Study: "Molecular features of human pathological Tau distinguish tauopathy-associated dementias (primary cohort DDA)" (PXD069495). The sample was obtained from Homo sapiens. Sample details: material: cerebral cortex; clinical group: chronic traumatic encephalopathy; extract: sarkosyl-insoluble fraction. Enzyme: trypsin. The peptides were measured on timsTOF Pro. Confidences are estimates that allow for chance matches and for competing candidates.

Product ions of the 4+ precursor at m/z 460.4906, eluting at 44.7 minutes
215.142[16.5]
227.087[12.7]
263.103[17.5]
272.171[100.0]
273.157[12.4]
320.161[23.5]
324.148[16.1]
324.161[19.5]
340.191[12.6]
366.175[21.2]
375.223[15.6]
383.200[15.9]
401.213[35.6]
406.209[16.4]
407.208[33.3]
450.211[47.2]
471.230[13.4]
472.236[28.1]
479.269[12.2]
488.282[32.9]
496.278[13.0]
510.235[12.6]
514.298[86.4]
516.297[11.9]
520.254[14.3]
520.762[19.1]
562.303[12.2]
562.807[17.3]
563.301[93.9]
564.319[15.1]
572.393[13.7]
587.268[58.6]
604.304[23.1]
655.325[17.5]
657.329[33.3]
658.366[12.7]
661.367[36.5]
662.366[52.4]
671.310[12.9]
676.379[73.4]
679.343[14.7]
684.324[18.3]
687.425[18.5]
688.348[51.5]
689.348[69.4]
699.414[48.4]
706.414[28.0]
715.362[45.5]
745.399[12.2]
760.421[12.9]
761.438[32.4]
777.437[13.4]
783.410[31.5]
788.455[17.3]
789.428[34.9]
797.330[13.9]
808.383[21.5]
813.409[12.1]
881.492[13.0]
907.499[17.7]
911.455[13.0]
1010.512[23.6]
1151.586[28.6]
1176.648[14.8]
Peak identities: {"272.17": "y2", "340.19": "b3-NH3", "383.20": "y3-H2O", "401.21": "y3", "472.24": "b4", "514.30": "y4", "587.27": "b5", "671.31": "y5-NH3", "688.35": "y5", "715.36": "b6", "783.41": "y6-H2O", "1151.59": "b10"}
Best hit: KLDDDKPPEIC[+71.0371]LEPR
Confidence: 0.99
Chemical formula: C79H131N21O27S; Calculated mass: 1837.9244 Da; Error: +4.8 ppm; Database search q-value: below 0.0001; Organism: Homo sapiens; Observed mass: 1837.933 Da; Residues whose order the peaks leave open: K1-D4, P7-I10, P14-R15